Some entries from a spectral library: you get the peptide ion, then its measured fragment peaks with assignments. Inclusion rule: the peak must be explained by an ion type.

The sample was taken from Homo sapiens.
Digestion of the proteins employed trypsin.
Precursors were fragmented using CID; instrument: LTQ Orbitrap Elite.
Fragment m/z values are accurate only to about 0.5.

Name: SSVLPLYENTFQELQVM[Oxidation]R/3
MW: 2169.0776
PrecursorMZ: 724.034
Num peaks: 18
274.21 4 b3
387.19 11 b4
549.24 11 y4
597.32 4 b6
626.29 3 b11²⁺
641.51 7 y10²⁺
662.37 7 y5
663.36 3 y5 13C
706.17 40 y11²⁺
754.93 3 b13²⁺
760.43 8 b7
761.58 4 b7 13C
787.48 7 y12²⁺
791.50 8 y6
892.67 100 y14²⁺
919.53 8 y7
920.48 3 y7 13C
949.26 19 y15²⁺
P(correct): 0.99

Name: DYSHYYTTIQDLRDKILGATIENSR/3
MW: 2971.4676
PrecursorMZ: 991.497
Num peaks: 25
638.30 7 a5
666.28 14 b5
667.44 4 b5 13C
719.38 4 y6
790.41 5 y7
793.83 90 y14²⁺
847.49 16 y8
848.54 6 y8 13C
870.03 34 y22³⁺
893.17 11 y23-H2O³⁺ or y23-NH3³⁺
915.12 5 y16²⁺
943.56 4 y9-NH3
950.58 11 b15²⁺
960.59 18 y9
961.41 10 y9 13C
971.85 21 y17²⁺
1022.55 18 y18²⁺
1126.57 6 b9-H2O
1154.59 100 y20²⁺
1201.72 8 y11
1235.75 39 y21²⁺
1272.72 5 b10
1304.43 5 y22²⁺
1387.64 17 b11
1388.63 8 b11 13C
P(correct): 0.99